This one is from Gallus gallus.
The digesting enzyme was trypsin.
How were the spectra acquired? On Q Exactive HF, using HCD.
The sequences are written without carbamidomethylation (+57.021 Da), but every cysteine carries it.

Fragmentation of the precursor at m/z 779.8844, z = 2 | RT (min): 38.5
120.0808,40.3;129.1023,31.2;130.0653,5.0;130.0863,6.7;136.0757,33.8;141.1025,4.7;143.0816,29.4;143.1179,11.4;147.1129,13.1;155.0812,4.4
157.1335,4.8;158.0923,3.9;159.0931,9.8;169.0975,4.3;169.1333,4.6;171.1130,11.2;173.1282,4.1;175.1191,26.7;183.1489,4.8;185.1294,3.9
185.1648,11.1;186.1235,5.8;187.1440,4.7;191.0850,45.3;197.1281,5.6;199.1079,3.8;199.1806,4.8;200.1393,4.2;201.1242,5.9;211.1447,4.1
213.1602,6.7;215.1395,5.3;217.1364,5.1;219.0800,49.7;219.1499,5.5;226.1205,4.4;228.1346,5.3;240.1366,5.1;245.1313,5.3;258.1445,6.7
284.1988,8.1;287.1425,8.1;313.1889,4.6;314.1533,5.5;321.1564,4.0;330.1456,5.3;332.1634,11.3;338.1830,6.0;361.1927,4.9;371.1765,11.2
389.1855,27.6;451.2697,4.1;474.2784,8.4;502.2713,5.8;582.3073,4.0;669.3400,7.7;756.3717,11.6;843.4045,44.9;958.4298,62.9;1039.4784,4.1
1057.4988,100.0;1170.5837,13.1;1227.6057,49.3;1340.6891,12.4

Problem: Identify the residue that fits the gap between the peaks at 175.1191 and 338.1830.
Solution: The separation is 163.0639, consistent with tyrosine (Y) at residue mass 163.0633.

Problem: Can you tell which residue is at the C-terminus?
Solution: Arginine, symbol R.

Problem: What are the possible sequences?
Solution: SMLGIVDSSSMLYR, 99%

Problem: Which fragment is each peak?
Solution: y9 = 1057.4988, y8 = 958.4298, b2 = 219.0800, y11 = 1227.6057, a2 = 191.0850, y7 = 843.4045, imm. Y = 136.0757, b4 = 389.1855, y1 = 175.1191, y10 = 1170.5837, y12 = 1340.6891, y6 = 756.3717, int LG-28 = 143.1179, b3 = 332.1634, int LG = 171.1130, b4-18 = 371.1765, int IV-28 = 185.1648, a5 = 474.2784, int LGI = 284.1988, y5 = 669.3400, int IV = 213.1602, y2 = 338.1830, b5 = 502.2713, b3-18 = 314.1533, int ML = 245.1313, int ML-28 = 217.1364, a4 = 361.1927, y3 = 451.2697, y2-17 = 321.1564, y4 = 582.3073, y1-17 = 158.0923

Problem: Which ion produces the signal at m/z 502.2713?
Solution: Identity of m/z 502.2713: b5 - the first 5 residues (SMLGI), charge 1+.

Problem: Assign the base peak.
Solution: The ion y9 accounts for m/z 1057.4988: the last 9 residues (VDSSSMLYR), charge 1+.

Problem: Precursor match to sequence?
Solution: +0.7 ppm, based on a calculated m/z of 779.8838.

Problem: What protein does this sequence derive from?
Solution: Tetratricopeptide repeat protein 38 (LOC426193, A0A8V0ZRA6), residues 285 to 298.